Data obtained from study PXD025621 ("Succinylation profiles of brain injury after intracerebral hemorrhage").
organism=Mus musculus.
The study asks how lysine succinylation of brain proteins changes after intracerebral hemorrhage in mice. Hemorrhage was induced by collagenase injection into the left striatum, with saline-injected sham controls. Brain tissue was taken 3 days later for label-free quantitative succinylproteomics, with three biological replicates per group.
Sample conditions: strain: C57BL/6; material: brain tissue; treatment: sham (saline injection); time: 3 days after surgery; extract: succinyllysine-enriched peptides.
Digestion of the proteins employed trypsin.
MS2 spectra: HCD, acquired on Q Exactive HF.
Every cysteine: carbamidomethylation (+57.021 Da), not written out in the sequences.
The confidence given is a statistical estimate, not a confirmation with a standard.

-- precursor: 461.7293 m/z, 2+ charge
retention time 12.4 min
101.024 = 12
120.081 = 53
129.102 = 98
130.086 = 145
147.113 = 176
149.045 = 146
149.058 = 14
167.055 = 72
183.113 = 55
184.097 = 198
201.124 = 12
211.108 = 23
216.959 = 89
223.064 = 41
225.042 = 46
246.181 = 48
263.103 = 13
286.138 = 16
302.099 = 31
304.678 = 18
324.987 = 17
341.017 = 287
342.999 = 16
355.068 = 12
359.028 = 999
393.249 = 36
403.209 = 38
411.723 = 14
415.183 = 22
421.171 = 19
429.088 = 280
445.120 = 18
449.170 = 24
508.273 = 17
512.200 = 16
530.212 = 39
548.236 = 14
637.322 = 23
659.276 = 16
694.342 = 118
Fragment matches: 147.113 = y_1; 246.181 = y_2; 393.249 = y_3; 508.273 = y_4; 637.322 = y_5; 694.342 = y_6; 286.138 = b_2; 415.183 = b_3; 530.212 = b_4; 129.102 = y_1-H2O; 130.086 = y_1-NH3; 512.200 = b_4-H2O; 659.276 = b_5-H2O; 201.124 = a_1; 302.099 = int GED; 449.170 = int GEDF; 120.081 = Imm-F
Likeliest peptide: K(succ)GEDFVK (confidence 0.99)
Modified residues: succinylation on K1
Cleavages seen: 6 of 6
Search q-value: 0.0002
Observed mass: 921.444 Da